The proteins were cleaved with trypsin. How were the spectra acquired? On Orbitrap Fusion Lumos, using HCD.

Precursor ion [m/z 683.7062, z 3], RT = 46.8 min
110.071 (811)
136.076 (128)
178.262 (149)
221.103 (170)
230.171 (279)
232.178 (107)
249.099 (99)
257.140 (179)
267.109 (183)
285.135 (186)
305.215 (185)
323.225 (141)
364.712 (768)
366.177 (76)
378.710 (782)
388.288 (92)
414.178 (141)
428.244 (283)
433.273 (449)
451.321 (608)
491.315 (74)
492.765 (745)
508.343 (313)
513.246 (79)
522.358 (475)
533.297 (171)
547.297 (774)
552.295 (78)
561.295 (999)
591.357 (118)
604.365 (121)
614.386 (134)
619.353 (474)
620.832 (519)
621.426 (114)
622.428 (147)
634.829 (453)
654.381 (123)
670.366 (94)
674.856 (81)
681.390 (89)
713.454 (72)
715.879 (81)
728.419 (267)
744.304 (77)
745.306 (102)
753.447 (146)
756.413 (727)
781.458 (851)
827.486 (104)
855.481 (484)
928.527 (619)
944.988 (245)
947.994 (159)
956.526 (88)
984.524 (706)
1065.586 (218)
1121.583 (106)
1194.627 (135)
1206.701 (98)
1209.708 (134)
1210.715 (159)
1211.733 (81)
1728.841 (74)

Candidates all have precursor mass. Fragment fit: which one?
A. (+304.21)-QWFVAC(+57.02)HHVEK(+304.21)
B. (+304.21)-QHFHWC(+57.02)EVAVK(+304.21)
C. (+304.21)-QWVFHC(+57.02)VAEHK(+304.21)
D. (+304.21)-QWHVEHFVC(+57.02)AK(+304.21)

The answer is D.

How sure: very high, 98%
Peak labels:
* 110.071 = immonium H
* 249.099 = internal EH-H2O
* 257.140 = internal HF-CO
* 267.109 = internal EH
* 285.135 = internal HF
* 305.215 = cleaved tag
* 366.177 = internal HVE
* 378.710 = b3²⁺
* 414.178 = internal EHF
* 428.244 = b4²⁺
* 433.273 = b1
* 451.321 = y1
* 492.765 = b5²⁺
* 513.246 = internal VEHF
* 522.358 = y2
* 533.297 = y6²⁺
* 552.295 = b6-H2O²⁺
* 561.295 = b6²⁺
* 591.357 = a2
* 619.353 = b2
* 634.829 = b7²⁺
* 715.879 = y9²⁺
* 728.419 = a3
* 756.413 = b3
* 781.458 = y4
* 827.486 = a4
* 855.481 = b4
* 928.527 = y5
* 956.526 = a5
* 984.524 = b5
* 1065.586 = y6
* 1121.583 = b6
* 1194.627 = y7